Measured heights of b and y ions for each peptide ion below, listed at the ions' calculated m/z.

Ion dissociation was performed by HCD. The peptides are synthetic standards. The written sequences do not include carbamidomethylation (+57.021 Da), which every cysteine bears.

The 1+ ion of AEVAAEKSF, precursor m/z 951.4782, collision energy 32
201.087/647 <b(2)>; 300.155/1000 <b(3)>
371.193/796 <b(4)>; 381.213/830 <y(3)>
442.230/576 <b(5)>; 510.256/228 <y(4)>
571.272/363 <b(6)>; 786.399/585 <b(8)>

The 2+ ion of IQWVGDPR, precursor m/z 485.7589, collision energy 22
175.119/8 <y(1)>; 242.150/653 <b(2)>
272.172/1000 <y(2)>; 365.188/23 <y(6)(2+)>
387.199/8 <y(3)>; 428.229/171 <b(3)>
429.217/74 <y(7)(2+)>; 444.220/129 <y(4)>
527.298/76 <b(4)>; 543.289/152 <y(5)>
584.319/8 <b(5)>; 699.346/154 <b(6)>
729.368/831 <y(6)>; 857.426/21 <y(7)>

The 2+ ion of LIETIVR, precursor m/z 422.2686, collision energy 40
175.119/566 <y(1)>; 227.175/104 <b(2)>
274.187/134 <y(2)>; 387.271/101 <y(3)>
457.266/9 <b(4)>; 488.319/440 <y(4)>
617.362/1000 <y(5)>; 730.446/221 <y(6)>

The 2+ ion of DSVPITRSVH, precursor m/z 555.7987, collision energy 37
156.077/407 <y(1)>; 203.066/195 <b(2)>
255.145/15 <y(2)>; 300.167/4 <y(5)(2+)>
302.135/10 <b(3)>; 342.177/17 <y(3)>
356.709/20 <y(6)(2+)>; 399.187/8 <b(4)>
405.235/613 <y(7)(2+)>; 454.769/16 <y(8)(2+)>
498.278/27 <y(4)>; 498.285/27 <y(9)(2+)>
599.326/250 <y(5)>; 712.410/174 <y(6)>
769.420/10 <b(7)>; 809.463/1000 <y(7)>
856.452/18 <b(8)>; 908.531/14 <y(8)>
955.521/20 <b(9)>

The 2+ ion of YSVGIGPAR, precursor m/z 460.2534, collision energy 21
175.119/48 <y(1)>; 246.156/29 <y(2)>
251.103/480 <b(2)>; 257.161/16 <y(5)(2+)>
335.206/234 <y(7)(2+)>; 343.209/113 <y(3)>
350.171/40 <b(3)>; 378.722/21 <y(8)(2+)>
400.230/949 <y(4)>; 407.193/152 <b(4)>
513.314/199 <y(5)>; 520.277/108 <b(5)>
570.336/1000 <y(6)>; 577.298/20 <b(6)>
669.404/626 <y(7)>; 756.436/259 <y(8)>

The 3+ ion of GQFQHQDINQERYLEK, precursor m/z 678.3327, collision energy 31
147.113/652 <y(1)>; 186.087/1000 <b(2)>
276.155/134 <y(2)>; 333.156/227 <b(3)>
354.706/48 <y(5)(2+)>; 389.239/53 <y(3)>
461.214/19 <b(4)>; 483.256/41 <y(7)(2+)>
540.278/71 <y(8)(2+)>; 552.303/36 <y(4)>
596.820/201 <y(9)(2+)>; 598.273/144 <b(5)>
654.333/157 <y(10)(2+)>; 708.404/116 <y(5)>
718.362/234 <y(11)(2+)>; 726.332/77 <b(6)>
741.348/111 <b(12)(2+)>; 786.892/975 <y(12)(2+)>
822.879/150 <b(13)(2+)>; 837.446/146 <y(6)>
841.359/266 <b(7)>; 850.921/111 <y(13)(2+)>
879.421/187 <b(14)(2+)>; 924.455/358 <y(14)(2+)>
943.943/237 <b(15)(2+)>; 954.443/104 <b(8)>
965.505/132 <y(7)>; 1068.486/43 <b(9)>
1079.548/211 <y(8)>; 1192.632/83 <y(9)>
1307.659/163 <y(10)>; 1435.718/94 <y(11)>
1572.776/29 <y(12)>

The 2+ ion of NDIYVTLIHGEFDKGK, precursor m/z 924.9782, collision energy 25
204.134/147 <y(2)>; 230.077/160 <b(2)>
332.229/393 <y(3)>; 343.161/671 <b(3)>
506.225/403 <b(4)>; 605.293/286 <b(5)>
706.341/150 <b(6)>; 753.901/260 <y(13)(2+)>
780.389/588 <y(7)>; 810.443/439 <y(14)(2+)>
851.925/123 <b(15)(2+)>; 917.448/1000 <y(8)>
1030.532/348 <y(9)>; 1069.568/310 <b(9)>
1143.616/292 <y(10)>; 1244.663/629 <y(11)>
1343.732/352 <y(12)>; 1506.795/113 <y(13)>